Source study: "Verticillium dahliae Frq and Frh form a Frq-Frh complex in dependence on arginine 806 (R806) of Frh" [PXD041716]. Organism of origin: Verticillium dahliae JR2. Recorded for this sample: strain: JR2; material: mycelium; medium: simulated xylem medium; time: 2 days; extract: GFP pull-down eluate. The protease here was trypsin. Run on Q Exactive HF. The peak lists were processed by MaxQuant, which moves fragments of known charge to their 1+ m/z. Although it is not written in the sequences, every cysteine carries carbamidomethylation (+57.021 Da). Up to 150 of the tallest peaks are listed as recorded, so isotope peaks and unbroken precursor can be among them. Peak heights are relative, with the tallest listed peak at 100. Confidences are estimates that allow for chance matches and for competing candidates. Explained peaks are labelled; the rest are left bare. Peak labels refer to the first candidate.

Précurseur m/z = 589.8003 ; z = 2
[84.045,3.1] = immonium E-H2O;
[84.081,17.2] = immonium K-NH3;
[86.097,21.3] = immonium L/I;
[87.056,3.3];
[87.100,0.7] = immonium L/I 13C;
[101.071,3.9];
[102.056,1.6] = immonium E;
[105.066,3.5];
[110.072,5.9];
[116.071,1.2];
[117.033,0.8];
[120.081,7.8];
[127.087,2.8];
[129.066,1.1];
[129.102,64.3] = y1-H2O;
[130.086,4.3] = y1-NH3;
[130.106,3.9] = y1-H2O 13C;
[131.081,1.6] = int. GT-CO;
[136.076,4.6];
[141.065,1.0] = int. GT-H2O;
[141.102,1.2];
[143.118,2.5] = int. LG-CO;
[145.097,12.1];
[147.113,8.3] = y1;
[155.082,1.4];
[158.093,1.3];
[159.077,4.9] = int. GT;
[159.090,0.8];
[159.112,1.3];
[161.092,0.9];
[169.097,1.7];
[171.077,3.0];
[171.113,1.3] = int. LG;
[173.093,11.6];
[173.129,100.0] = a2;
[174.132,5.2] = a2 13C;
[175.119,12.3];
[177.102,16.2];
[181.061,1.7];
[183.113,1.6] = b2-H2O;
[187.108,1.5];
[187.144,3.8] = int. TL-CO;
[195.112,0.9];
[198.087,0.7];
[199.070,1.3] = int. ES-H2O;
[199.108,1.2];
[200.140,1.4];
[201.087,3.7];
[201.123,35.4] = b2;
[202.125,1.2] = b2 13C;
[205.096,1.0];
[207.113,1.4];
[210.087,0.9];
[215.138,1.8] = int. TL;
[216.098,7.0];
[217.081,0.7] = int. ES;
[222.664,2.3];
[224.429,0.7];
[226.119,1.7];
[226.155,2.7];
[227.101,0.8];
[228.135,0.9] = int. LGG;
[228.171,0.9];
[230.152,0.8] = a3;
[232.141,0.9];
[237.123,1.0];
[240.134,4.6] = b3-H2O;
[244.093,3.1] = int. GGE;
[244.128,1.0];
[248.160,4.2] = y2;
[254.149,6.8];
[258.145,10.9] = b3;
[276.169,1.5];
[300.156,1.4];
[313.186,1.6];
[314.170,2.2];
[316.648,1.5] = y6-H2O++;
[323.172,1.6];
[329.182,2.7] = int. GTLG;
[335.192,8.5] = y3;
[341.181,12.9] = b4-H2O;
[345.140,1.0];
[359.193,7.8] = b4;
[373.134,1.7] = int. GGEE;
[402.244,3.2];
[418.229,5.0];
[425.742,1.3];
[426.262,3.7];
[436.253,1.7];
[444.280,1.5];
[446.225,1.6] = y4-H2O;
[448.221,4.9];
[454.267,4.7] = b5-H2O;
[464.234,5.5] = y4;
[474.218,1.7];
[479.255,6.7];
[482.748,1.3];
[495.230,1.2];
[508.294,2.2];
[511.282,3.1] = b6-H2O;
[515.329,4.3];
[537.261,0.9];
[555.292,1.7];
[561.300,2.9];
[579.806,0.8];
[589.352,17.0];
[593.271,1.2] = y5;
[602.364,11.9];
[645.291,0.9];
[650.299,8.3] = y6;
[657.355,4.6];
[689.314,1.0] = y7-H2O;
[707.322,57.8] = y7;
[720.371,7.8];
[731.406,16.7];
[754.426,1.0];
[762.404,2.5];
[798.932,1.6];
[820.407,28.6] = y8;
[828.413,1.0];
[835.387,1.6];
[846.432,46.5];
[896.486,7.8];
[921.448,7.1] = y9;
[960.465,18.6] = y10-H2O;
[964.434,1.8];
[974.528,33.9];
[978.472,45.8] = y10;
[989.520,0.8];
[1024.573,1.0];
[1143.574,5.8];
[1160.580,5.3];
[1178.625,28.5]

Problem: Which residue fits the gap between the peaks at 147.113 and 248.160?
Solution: Peak-to-peak difference 101.047; matches threonine (T), residue mass 101.048.

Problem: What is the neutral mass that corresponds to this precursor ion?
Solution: The neutral mass is 1177.586 Da, from (m/z − 1.00728) × 2.

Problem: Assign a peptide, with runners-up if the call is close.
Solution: SLGTLGGEESTK
Assignment confidence: very strong